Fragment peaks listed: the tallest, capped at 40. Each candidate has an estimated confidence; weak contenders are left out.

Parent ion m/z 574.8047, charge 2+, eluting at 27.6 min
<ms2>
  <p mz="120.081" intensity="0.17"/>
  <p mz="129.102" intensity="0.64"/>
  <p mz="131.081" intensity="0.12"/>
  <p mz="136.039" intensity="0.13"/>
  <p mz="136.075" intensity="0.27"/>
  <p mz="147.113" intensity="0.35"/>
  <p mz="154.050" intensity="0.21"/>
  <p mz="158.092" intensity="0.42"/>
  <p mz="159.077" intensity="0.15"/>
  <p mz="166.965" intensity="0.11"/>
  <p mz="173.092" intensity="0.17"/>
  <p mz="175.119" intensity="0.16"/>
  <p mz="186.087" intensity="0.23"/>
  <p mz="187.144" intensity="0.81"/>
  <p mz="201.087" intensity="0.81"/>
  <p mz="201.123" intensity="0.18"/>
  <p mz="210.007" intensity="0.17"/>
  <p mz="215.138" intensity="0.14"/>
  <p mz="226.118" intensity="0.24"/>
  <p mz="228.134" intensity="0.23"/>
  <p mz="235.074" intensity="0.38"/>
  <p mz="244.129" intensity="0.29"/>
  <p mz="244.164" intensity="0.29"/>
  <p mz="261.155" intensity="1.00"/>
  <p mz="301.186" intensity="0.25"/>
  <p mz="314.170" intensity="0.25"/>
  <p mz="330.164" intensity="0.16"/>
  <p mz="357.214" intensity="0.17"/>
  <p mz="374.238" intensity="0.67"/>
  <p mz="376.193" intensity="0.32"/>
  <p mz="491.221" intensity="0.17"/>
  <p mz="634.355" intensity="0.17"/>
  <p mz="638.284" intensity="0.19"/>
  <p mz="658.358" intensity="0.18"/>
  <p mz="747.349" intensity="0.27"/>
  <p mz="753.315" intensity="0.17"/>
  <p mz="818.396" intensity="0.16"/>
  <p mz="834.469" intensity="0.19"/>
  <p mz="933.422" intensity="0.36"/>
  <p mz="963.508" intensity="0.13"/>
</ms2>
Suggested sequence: NAESLGVAYPK 98%
Modified residues: none; Monoisotopic mass: 1147.5873 Da; Explained intensity: 24%; Neutral mass: 1147.595 Da; Residues the ladder does not order: N1-A2, S4-L5, G6-Y9
Fragment annotation:
| m/z | ion |
|---|---|
| 129.102 | y1-18 |
| 136.075 | immonium Y |
| 147.113 | y1 |
| 158.092 | a2 |
| 186.087 | b2 |
| 244.164 | y2 |
| 634.355 | y6 |
| 834.469 | y8 |
| 963.508 | y9 |

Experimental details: Organism: Olea europaea subsp. europaea. Conditions of this sample: strain: cultivar Galega vulgar, embryogenic line; material: conditioned culture medium (secretome). Enzyme used for proteolysis: trypsin. MS/MS acquired on Orbitrap Exploris 240.